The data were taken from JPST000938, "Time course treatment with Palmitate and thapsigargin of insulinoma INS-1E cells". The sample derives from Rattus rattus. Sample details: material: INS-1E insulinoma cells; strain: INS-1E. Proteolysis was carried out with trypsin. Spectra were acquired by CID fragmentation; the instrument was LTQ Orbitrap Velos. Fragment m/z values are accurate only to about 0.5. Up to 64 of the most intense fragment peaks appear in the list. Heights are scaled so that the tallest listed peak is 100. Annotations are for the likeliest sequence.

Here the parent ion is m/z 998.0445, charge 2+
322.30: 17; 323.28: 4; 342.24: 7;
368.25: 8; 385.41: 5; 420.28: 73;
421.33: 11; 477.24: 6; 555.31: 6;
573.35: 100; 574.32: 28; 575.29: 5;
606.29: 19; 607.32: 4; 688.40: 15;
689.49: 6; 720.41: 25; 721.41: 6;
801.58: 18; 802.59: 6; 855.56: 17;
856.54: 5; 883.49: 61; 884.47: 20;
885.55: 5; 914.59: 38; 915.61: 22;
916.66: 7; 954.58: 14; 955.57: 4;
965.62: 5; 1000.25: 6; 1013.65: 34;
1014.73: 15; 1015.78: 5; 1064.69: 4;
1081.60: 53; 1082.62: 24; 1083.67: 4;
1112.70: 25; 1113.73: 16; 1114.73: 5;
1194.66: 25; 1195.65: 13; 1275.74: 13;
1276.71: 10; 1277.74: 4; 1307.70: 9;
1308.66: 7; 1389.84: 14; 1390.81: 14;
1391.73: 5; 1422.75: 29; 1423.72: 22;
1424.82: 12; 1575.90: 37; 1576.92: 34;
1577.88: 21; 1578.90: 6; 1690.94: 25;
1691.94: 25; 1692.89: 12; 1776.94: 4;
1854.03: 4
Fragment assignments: y3 +LPR = 385.41; y5 +ST = 573.35; y6 +D = 688.40; y7 +L = 801.58; y8 +L = 914.59; y9 +V = 1013.65; y10 +V = 1112.70; y11 +Y = 1275.74; y12 +N = 1389.84; y14 +GE = 1575.90; b1 +(itraq8)-D = 420.28; b2 +G = 477.24; b3 +E = 606.29; b4 +N = 720.41; b5 +Y = 883.49; b7 +VV = 1081.60; b8 +L = 1194.66; b9 +L = 1307.70; b10 +D = 1422.75; y3-NH3 = 368.25; y5-H2O = 555.31; b6-NH3 = 965.62; b7-NH3 = 1064.69; a5 = 855.56; a6 = 954.58; b1 iso1 = 421.33; y5 iso1 = 574.32; b3 iso1 = 607.32; y6 iso1 = 689.49; b4 iso1 = 721.41; y7 iso1 = 802.59; b5 iso1 = 884.47; y8 iso1 = 915.61; y9 iso1 = 1014.73; b7 iso1 = 1082.62; y10 iso1 = 1113.73; b8 iso1 = 1195.65; y11 iso1 = 1276.71; b9 iso1 = 1308.66; y12 iso1 = 1390.81; b10 iso1 = 1423.72; y14 iso1 = 1576.92
Match: (itraq8)-DGENYVVLLDSTLPR (prob. 90%)
Mods: an iTRAQ 8-plex tag on the N-terminus; Chemical formula: C81[13C]7H143N22[15N]O29; Calculated monoisotopic mass: 1994.0627 Da; Explained intensity: 82%; Bonds covered: 11 of 14; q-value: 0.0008; Protein: Nodal modulator 1 (Nomo1, D3ZSA9); Position in protein: 1098-1112; Measured neutral mass: 1994.074 Da